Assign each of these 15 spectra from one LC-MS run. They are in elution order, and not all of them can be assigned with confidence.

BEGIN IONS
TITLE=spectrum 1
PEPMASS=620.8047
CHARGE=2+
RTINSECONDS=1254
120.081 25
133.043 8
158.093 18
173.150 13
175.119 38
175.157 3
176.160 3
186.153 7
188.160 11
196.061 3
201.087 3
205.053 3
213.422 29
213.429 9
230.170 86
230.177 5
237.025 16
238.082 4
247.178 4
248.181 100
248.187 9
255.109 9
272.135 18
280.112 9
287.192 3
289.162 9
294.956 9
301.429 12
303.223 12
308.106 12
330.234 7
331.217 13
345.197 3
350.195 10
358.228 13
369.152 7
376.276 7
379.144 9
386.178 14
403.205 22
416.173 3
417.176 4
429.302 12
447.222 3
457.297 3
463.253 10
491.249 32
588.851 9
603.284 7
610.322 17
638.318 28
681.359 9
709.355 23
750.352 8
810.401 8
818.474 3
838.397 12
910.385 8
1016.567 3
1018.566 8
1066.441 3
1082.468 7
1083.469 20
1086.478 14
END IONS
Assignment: (tmt)-TC(cam)FAENNR (99%)
Modified residues: a TMT 6/10/11-plex tag on the N-terminus and carbamidomethylation on C2
Molecular formula: C48[13C]4H82N15[15N]O17S
Cleavages seen: 7 of 7
Taxon: Mus musculus
Peak identities: tag ion 230.170; y1 175.119; b2 491.249; b3 638.318; imm F 120.081; b4 709.355; y3 403.205; y2-17 272.135; y1-17 158.093; a3 610.322; y3-17 386.178; b1 331.217; a1 303.223; b5 838.397; a2 463.253; int(C(cam)FA) 379.144; a4 681.359; y2 289.162; a5 810.401; y7 910.385; imm C(cam) 133.043; y6 750.352; y5 603.284

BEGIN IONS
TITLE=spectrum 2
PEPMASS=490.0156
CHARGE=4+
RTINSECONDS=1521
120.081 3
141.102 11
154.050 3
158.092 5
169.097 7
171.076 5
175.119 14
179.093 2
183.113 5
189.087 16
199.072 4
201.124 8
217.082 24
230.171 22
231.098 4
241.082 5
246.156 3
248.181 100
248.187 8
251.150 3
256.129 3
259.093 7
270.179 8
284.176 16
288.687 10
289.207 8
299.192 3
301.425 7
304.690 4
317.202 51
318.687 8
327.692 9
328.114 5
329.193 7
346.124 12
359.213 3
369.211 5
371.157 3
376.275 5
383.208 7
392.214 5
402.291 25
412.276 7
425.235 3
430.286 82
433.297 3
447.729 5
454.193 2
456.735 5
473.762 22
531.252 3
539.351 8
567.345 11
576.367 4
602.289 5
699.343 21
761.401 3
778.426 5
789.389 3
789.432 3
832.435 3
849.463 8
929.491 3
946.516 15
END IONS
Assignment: (tmt)-SLHSEEVPASDTARAR at M+2 (90%)
Modified residues: a TMT 6/10/11-plex tag on the N-terminus
Molecular formula: C78[13C]4H136N25[15N]O29
Cleavages seen: 8 of 15
Taxon: Mus musculus
Peak identities: b2 430.286; b1 317.202; a2 402.291; tag ion 230.171; b3(2+) 284.176; y1 175.119; int(SEE) 346.124; b3 567.345; b4(2+) 327.692; b4-18(2+) 318.687; a3 539.351; a1 289.207; int(TAR) 329.193; b5-18(2+) 383.208; b2-18 412.276; b6(2+) 456.735; b5(2+) 392.214; int(SEE-18) 328.114; y1-17 158.092; b6-18(2+) 447.729; y2 246.156; int(PAS) 256.129; int(PASD) 371.157

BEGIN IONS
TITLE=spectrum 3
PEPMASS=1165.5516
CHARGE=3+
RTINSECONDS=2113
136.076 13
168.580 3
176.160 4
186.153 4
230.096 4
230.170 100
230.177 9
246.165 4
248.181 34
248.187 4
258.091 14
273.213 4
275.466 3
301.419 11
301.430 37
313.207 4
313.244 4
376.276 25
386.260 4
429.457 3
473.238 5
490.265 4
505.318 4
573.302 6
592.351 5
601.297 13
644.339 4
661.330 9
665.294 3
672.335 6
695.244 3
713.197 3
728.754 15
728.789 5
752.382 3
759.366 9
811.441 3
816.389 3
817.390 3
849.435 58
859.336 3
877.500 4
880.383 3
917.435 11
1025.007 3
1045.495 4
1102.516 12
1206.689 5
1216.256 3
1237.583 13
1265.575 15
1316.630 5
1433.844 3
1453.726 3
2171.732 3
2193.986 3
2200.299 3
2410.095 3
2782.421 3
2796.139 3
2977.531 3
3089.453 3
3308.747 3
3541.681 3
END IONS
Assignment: (tmt)-M(ox)C(cam)QASGTQGYPC(cam)EGTGEEVK(tmt)PC(cam)SEK(tmt) at M+1 (90%)
Modified residues: a TMT 6/10/11-plex tag on the N-terminus, oxidation on M1, carbamidomethylation on C2, carbamidomethylation on C12, a TMT 6/10/11-plex tag on K20, carbamidomethylation on C22 and a TMT 6/10/11-plex tag on K25
Molecular formula: C135[13C]12H236N35[15N]3O51S4
Cleavages seen: 8 of 24
Taxon: Mus musculus
Peak identities: tag ion 230.170; y5 849.435; y1 376.276; b10-64 1265.575; b3-64 601.297; imm Y 136.076; b9-64 1102.516; b7-64 917.435; b5-64 759.366; b4-64 672.335; b2-64 473.238; y3 592.351; y6 1206.689; b8-64 1045.495; y2 505.318; b6 880.383; b3 665.294; b6-64 13C 817.390; y4 752.382; b6-64 816.389

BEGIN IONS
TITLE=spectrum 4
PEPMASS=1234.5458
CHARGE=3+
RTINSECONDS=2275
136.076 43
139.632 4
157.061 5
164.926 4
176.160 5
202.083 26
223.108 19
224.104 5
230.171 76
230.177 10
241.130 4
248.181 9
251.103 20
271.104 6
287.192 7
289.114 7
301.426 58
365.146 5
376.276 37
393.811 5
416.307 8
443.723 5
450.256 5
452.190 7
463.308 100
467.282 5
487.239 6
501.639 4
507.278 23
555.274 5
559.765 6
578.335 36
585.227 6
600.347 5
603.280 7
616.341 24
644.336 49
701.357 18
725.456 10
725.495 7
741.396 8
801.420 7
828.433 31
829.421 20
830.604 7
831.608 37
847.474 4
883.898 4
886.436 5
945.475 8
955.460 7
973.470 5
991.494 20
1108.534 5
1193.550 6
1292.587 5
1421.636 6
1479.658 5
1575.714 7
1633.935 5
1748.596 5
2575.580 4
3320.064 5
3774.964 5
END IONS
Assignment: (tmt)-GYGHGQGSYSSYSNSYNSPGGGGGSDYSYDSK(tmt) at M+1 (90%)
Modified residues: a TMT 6/10/11-plex tag on the N-terminus and a TMT 6/10/11-plex tag on K32
Molecular formula: C153[13C]8H224N40[15N]2O59
Cleavages seen: 17 of 31
Taxon: Mus musculus
Peak identities: y2 463.308; tag ion 230.171; b4 644.336; imm Y 136.076; y1 376.276; y3 578.335; y5 828.433; int(SN) 202.083; a4 616.341; b3 507.278; b6 829.421; y6 991.494; int(SY) 251.103; int(SY-28) 223.108; b5 701.357; y4 741.396; a8 945.475; b10-18(2+) 603.280; int(SNS) 289.114; y14 1575.714; b1 287.192; a6 801.420; b8-18 955.460; int(SNS-18) 271.104; b9-18(2+) 559.765; b8(2+) 487.239; y12 1421.636; y8 1193.550; b7 886.436; b2 450.256; b8 973.470; b7(2+) 443.723; int(YSN) 365.146; b11-18 1292.587

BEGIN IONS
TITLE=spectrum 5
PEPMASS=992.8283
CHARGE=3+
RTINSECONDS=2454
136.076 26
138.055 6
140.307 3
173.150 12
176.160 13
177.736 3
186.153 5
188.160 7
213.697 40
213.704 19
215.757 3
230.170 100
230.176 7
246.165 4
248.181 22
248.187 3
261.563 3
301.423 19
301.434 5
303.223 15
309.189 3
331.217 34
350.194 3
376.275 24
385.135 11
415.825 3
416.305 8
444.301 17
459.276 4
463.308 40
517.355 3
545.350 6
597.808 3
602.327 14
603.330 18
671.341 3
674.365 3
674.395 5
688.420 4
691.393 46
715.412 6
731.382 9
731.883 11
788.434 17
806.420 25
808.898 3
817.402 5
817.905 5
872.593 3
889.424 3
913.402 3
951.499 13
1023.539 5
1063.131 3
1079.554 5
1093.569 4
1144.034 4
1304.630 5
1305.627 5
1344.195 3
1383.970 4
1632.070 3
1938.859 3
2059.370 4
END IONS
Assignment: (tmt)-TLTENYAARPDGDYTSSVN(deam)GGNSK(tmt) (90%)
Modified residues: a TMT 6/10/11-plex tag on the N-terminus, deamidation on N19 and a TMT 6/10/11-plex tag on K24
Molecular formula: C120[13C]8H200N32[15N]2O47
Cleavages seen: 14 of 23
Taxon: Mus musculus
Peak identities: tag ion 230.170; y5 691.393; y2 463.308; b1 331.217; imm Y 136.076; y6 806.420; y1 376.275; b2 444.301; b5 788.434; a1 303.223; b6 951.499; b11(2+) 13C 731.883; int(PDGD) 385.135; b11(2+) 731.382; a2 416.305; b3 545.350; b13(2+) 13C 817.905; b4 674.395; y9 1079.554; b13(2+) 817.402; b8 1093.569; a3 517.355; y5-17 674.365; b13-17(2+) 808.898

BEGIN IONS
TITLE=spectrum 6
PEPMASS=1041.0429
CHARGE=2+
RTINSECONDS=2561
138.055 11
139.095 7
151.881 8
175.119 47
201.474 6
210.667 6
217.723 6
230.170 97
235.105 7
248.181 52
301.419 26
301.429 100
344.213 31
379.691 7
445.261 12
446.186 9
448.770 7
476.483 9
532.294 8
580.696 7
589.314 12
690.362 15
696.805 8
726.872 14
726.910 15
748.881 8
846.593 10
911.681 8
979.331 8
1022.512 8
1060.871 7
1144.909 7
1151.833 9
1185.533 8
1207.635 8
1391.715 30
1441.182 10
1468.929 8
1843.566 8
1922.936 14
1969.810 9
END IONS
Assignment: (tmt)-NTSGTPSIAVSGTSLSSER at M+1 (90%)
Modified residues: a TMT 6/10/11-plex tag on the N-terminus
Molecular formula: C82[13C]4H147N24[15N]O34
Cleavages seen: 7 of 18
Taxon: Mus musculus
Peak identities: tag ion 230.170; y1 175.119; b1 344.213; b5 690.362; b4 589.314; b2 445.261; b3 532.294; y10 1022.512

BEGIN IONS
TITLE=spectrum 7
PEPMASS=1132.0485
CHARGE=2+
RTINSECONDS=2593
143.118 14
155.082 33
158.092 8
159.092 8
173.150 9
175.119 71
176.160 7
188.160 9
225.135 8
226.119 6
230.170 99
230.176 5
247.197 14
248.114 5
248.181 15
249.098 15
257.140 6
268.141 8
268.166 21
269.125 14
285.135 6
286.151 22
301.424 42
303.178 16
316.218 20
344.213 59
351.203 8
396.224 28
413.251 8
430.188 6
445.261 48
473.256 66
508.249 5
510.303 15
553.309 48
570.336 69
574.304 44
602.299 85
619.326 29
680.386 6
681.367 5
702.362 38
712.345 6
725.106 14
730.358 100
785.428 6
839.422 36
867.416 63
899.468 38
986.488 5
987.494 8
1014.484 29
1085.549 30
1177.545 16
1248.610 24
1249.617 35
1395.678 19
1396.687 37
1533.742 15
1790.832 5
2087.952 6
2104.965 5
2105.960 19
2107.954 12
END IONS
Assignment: (tmt)-NEEQHFYWGGSQPGIQR at M+1 (99%)
Modified residues: a TMT 6/10/11-plex tag on the N-terminus
Molecular formula: C98[13C]4H145N28[15N]O30
Cleavages seen: 12 of 16
Taxon: Mus musculus
Peak identities: b4 730.358; tag ion 230.170; b3 602.299; y1 175.119; y5 570.336; b2 473.256; b5 867.416; b1 344.213; y5-17 553.309; a2 445.261; a3 574.304; a4 702.362; y9 899.468; y12 13C 1396.687; a5 839.422; y11 13C 1249.617; int(PG) 155.082; y10 1085.549; b6 1014.484; int(QPGI) 396.224; y11 1248.610; y2-17 286.151; int(PGI) 268.166; a1 316.218; y12 1395.678; b7 1177.545; y2 303.178; a6 13C 987.494; y1-17 158.092; imm W 159.092; int(HF-28) 257.140; int(QP) 226.119; b4-18 712.345; int(HF) 285.135; y7 785.428; y6-17 681.367; a6 986.488

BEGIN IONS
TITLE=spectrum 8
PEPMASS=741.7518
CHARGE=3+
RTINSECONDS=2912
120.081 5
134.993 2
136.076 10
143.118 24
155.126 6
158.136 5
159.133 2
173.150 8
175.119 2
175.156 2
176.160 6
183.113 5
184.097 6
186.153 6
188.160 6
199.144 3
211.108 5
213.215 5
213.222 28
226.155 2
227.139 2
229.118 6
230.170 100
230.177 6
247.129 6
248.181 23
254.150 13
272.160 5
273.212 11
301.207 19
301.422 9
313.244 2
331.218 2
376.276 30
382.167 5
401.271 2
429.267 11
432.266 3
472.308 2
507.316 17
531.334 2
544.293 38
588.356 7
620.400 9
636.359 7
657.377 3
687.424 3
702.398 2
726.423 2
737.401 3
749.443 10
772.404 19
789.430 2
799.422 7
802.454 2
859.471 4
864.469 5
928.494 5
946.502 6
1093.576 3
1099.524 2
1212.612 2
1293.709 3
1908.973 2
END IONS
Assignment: (tmt)-AQDLDK(tmt)TQDELMK(tmt) at M+1 (99%)
Modified residues: a TMT 6/10/11-plex tag on the N-terminus, a TMT 6/10/11-plex tag on K6 and a TMT 6/10/11-plex tag on K13
Molecular formula: C87[13C]12H167N20[15N]3O31S
Cleavages seen: 11 of 12
Taxon: Mus musculus
Peak identities: tag ion 230.170; b3 544.293; y1 376.276; b5 772.404; b1 301.207; y2 507.316; b2 429.267; a1 273.212; y4 749.443; y3 620.400; y5 864.469; b9(2+) 737.401; b4 657.377; y7 1093.576; int(LDK(tmt)T) 687.424; a2 401.271; int(DK(tmt)TQ) 702.398

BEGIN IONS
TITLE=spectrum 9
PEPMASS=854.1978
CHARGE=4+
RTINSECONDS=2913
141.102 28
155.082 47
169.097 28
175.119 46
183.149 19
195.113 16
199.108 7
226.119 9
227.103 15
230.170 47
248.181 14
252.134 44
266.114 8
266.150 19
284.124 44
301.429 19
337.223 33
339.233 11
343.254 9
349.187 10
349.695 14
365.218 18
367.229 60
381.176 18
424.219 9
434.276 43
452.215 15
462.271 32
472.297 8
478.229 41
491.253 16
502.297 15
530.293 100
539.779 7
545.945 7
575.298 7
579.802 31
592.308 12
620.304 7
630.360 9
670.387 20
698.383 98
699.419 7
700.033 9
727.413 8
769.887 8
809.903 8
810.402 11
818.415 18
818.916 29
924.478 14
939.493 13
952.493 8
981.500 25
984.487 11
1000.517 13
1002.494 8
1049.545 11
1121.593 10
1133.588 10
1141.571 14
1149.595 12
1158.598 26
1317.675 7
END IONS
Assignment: (tmt)-HYPAPEGPAPAPPGPLPPAPN(deam)SGTGPSGVAGGRR (90%)
Modified residues: a TMT 6/10/11-plex tag on the N-terminus and deamidation on N21
Molecular formula: C149[13C]4H234N43[15N]O45
Cleavages seen: 13 of 33
Taxon: Mus musculus
Peak identities: b2 530.293; b4 698.383; b1 367.229; int(GP) 155.082; tag ion 230.170; y1 175.119; int(PEG) 284.124; int(PPG) 252.134; int(PPAPN(deam)) 478.229; int(PPGPL) 462.271; y13(2+) 579.802; y18(2+) 13C 818.916; int(PA-28) 141.102; int(PA) 169.097; y13 1158.598; b7 981.500; a4 670.387; int(PAP) 266.150; y18(2+) 818.415; int(PGPL) 365.218; int(PEGP) 381.176; b7(2+) 491.253; int(PP) 195.113; a2 502.297; int(PAPEG) 452.215; int(PE) 227.103; y13-17 1141.571; b6 924.478; b4(2+) 349.695; y22(2+) 1000.517; b9 1149.595; y18-17(2+) 13C 810.402; a1 339.233; int(PPGP) 349.187; a9 1121.593; int(GPA) 226.119; y17(2+) 769.887; y18-17(2+) 809.903; int(PEG-18) 266.114; int(PE-28) 199.108; b8(2+) 539.779; b9(2+) 575.298; b11 1317.675; y18(3+) 545.945

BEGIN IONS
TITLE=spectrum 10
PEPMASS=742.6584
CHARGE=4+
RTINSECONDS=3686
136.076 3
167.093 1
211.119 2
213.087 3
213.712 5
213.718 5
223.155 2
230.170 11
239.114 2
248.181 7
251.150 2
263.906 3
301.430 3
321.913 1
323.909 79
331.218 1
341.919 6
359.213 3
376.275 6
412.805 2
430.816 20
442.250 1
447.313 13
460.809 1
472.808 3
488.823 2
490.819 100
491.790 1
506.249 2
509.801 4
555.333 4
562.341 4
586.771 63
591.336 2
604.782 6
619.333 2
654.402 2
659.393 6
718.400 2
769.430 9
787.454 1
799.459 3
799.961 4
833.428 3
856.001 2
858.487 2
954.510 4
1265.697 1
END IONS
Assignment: (tmt)-EM(ox)LVDGQTHLVLIREEAGAPDAK(tmt) at M+1 (90%)
Modified residues: a TMT 6/10/11-plex tag on the N-terminus, oxidation on M2 and a TMT 6/10/11-plex tag on K23
Molecular formula: C123[13C]8H218N32[15N]2O41S
Cleavages seen: 13 of 22
Taxon: Mus musculus
Peak identities: y2 447.313; tag ion 230.170; b5-64 769.430; y1 376.275; y4 659.393; y3 562.341; b3-64 555.333; b7-64 954.510; y13(2+) 13C 799.961; y13(2+) 799.459; b5 833.428; b1 359.213; b4-64 654.402; b2 506.249; b4 718.400; y7 858.487; b3 619.333; y14(2+) 856.001; a3 591.336; a1 331.218; b2-64 442.250; y6 787.454

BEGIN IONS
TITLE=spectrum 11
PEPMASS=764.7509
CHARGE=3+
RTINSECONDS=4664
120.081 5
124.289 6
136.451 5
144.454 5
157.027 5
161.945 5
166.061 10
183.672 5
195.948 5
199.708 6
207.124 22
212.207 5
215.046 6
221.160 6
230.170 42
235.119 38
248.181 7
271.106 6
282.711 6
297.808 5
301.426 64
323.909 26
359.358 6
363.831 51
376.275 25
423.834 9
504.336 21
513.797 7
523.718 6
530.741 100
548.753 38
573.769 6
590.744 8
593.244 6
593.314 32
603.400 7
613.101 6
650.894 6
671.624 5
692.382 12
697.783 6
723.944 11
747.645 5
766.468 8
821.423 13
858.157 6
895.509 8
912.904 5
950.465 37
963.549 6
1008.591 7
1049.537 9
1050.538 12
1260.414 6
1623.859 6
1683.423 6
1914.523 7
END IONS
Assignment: (tmt)-ESFVEEVPHIEYVQK(tmt) at M+1 (99%)
Modified residues: a TMT 6/10/11-plex tag on the N-terminus and a TMT 6/10/11-plex tag on K15
Molecular formula: C100[13C]8H165N21[15N]2O31
Cleavages seen: 11 of 14
Taxon: Mus musculus
Peak identities: tag ion 230.170; b6 950.465; b3 593.314; y1 376.275; y2 504.336; b5 821.423; b4 692.382; b7 13C 1050.538; b7 1049.537; y5 895.509; y4 766.468; y3 603.400; y6 1008.591; imm F 120.081

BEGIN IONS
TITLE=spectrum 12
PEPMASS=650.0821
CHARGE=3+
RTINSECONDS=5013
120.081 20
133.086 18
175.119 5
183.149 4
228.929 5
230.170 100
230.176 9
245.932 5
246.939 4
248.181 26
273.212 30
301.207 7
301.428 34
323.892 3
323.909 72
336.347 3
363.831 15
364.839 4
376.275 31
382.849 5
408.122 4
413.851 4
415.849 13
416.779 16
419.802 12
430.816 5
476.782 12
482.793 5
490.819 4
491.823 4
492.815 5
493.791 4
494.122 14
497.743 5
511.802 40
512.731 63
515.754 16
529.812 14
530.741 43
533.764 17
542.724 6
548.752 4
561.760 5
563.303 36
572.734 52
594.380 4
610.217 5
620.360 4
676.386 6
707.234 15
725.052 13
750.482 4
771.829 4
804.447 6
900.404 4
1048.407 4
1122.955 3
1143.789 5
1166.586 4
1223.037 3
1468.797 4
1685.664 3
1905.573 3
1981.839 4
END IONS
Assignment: (tmt)-AFDLQPISLK(tmt)K(tmt) at M+1 (80%)
Peak identities: tag ion 230.170; b3 563.303; y1 376.275; a1 273.212; imm F 120.081; b1 301.207; b5 804.447; b4 676.386; y6 1143.789; y9(2+) 750.482

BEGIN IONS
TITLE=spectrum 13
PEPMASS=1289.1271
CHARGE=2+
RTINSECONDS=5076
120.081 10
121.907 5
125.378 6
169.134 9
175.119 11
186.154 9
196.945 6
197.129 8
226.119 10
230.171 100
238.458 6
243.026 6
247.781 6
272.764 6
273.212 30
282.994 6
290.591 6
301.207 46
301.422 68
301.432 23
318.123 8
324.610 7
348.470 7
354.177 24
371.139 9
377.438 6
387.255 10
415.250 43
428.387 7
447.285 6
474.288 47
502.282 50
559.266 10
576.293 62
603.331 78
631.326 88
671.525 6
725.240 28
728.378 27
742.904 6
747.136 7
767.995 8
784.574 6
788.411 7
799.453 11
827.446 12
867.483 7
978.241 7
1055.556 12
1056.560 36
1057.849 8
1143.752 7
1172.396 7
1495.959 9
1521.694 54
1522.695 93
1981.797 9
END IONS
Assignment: (tmt)-ANSEPVLDPQQMQAFDQLC(cam)R at M+1 (90%)
Modified residues: a TMT 6/10/11-plex tag on the N-terminus and carbamidomethylation on C19
Molecular formula: C106[13C]4H175N30[15N]O36S2
Cleavages seen: 9 of 19
Taxon: Mus musculus
Peak identities: tag ion 230.171; y12 13C 1522.695; b4 631.326; a4 603.331; y4 576.293; y12 1521.694; b3 502.282; a3 474.288; b1 301.207; b2 415.250; b8 13C 1056.560; a1 273.212; b5 728.378; int(PQQ) 354.177; b8 1055.556; b6 827.446; y1 175.119; a6 799.453; int(PQ) 226.119; a2 387.255; imm F 120.081; y4-17 559.266; int(PV-28) 169.134; int(PV) 197.129; y2-17 318.123

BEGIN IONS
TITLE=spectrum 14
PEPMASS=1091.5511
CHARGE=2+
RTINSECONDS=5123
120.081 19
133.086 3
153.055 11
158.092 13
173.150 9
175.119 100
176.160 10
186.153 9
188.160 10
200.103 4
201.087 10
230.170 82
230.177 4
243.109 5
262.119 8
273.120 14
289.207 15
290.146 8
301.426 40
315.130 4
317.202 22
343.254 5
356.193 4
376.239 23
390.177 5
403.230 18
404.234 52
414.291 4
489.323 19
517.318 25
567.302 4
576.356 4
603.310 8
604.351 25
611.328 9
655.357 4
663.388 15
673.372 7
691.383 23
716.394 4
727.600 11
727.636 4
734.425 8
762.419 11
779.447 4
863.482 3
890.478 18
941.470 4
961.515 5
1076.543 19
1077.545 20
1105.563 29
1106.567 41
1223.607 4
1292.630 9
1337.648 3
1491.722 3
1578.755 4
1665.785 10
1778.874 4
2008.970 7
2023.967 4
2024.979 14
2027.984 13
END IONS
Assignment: (tmt)-SSLSSAQADFNQ(deam)LAELDR (85%) / (tmt)-SSLSSAQADFNQLAELDR at M+1 (5%)
The extra dalton could be deamidation or an isotope peak.
Modified residues: a TMT 6/10/11-plex tag on the N-terminus and deamidation on Q12
Molecular formula: C89[13C]4H149N24[15N]O35
Cleavages seen: 16 of 17
Taxon: Mus musculus
Peak identities for the leading candidate: y1 175.119; tag ion 230.170; b2 404.234; b3 517.318; b4 604.351; b5 691.383; a2 376.239; b1 317.202; b9 13C 1077.545; b9 1076.543; a3 489.323; imm F 120.081; b7 890.478; y3 403.230; a5 663.388; a1 289.207; y2-17 273.120; y1-17 158.092; b6 762.419; y15 1665.785; int(AE) 201.087; y2 290.146; y5 603.310; a6 734.425; int(FN) 262.119; b5-18 673.372; b8 961.515; a4 576.356; y6 716.394; int(QAD) 315.130; int(AQ) 200.103; y8-18 941.470; b10 1223.607; b11 1337.648

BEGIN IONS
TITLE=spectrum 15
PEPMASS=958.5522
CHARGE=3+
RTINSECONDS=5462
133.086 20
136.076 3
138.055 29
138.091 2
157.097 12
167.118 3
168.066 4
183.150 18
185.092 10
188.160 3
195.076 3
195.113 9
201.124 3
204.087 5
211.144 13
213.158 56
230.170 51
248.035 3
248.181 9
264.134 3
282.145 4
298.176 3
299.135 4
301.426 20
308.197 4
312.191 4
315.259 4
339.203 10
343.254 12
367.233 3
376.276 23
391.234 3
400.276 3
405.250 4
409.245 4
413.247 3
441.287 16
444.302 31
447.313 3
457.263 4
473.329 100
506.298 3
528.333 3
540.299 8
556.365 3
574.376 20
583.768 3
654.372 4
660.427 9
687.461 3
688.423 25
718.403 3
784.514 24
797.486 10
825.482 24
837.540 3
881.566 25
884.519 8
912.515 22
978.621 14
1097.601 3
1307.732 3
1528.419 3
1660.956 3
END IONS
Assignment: (tmt)-LTPFHSPSPLQSTALSPPPLTPK(tmt) at M+2 (75%) / (tmt)-LTPFHSPSPLQ(deam)STALSPPPLTPK(tmt) at M+1 (20%)
The extra dalton could be deamidation or an isotope peak.
Taxon: Mus musculus
Peak identities for the leading candidate: y2 473.329; tag ion 230.170; b2 444.302; b4 688.423; y6 881.566; y5 784.514; b5 825.482; y1 376.276; b6 912.515; y3 574.376; int(PL-28) 183.150; y6(2+) 441.287; y7 978.621; int(PL) 211.144; b1 343.254; int(SP-28) 157.097; a5 797.486; int(SP) 185.092; int(PLQ) 339.203; a4 660.427; int(PP) 195.113; a6 884.519; int(PLT) 312.191; int(PSP) 282.145; int(PPPL) 405.250; int(PPL) 308.197; int(PPLT) 409.245; a1 315.259; int(PP-28) 167.118; y3-18 556.365; int(PSP-18) 264.134; int(LS) 201.124; y4 687.461; int(PPPLT) 506.298; int(SPL) 298.176; b5(2+) 413.247

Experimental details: The sample analysed here came from Mus musculus. Insoluble proteome of hippocampus from 12-month-old wild-type and N40K transgenic mice (splicing-related Alzheimer's disease model) was profiled to find protein changes in insoluble fractions. Samples were TMT-multiplexed and fractionated by basic pH reverse-phase chromatography before LC-MS/MS. Enzyme: trypsin. The spectra come from Q Exactive HF, and fragmentation was by HCD.